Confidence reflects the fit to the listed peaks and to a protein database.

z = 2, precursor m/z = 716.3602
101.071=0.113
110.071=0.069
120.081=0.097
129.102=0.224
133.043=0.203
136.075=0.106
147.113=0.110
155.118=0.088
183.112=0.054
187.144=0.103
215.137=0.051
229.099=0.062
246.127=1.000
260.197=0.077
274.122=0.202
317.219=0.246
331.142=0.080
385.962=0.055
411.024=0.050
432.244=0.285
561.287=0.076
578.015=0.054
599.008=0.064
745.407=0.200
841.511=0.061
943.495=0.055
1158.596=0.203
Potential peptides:
- C[Carbamidomethyl]LGENLALEN[Deamidated]GLK (confidence 0.99)
PTMs: carbamidomethylation on C1 and deamidation on N10 | Precursor mass error: -1.2 ppm | Matched intensity: 73% | Cleavages seen: 8 of 12 | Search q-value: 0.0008 | Protein: Quinolinate synthase (nadA, O25910) | Location: 162-174 | Stretches of unproven order: C1-L2, E4-L6, A7-L8
Annotated peaks:
101.071=0.113 unknown
110.071=0.069 unknown
120.081=0.097 unknown
129.102=0.224 y1-18
133.043=0.203 a1
136.075=0.106 unknown
147.113=0.110 y1
155.118=0.088 unknown
183.112=0.054 unknown
187.144=0.103 unknown
215.137=0.051 unknown
229.099=0.062 unknown
246.127=1.000 a2
260.197=0.077 y2
274.122=0.202 b2
317.219=0.246 y3
331.142=0.080 b3
385.962=0.055 unknown
411.024=0.050 unknown
432.244=0.285 y4
561.287=0.076 y5
578.015=0.054 unknown
599.008=0.064 unknown
745.407=0.200 y7
841.511=0.061 unknown
943.495=0.055 unknown
1158.596=0.203 y11

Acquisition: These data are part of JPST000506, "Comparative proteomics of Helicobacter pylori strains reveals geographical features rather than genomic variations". Recorded for this sample: organism: Helicobacter pylori. The protease used was trypsin.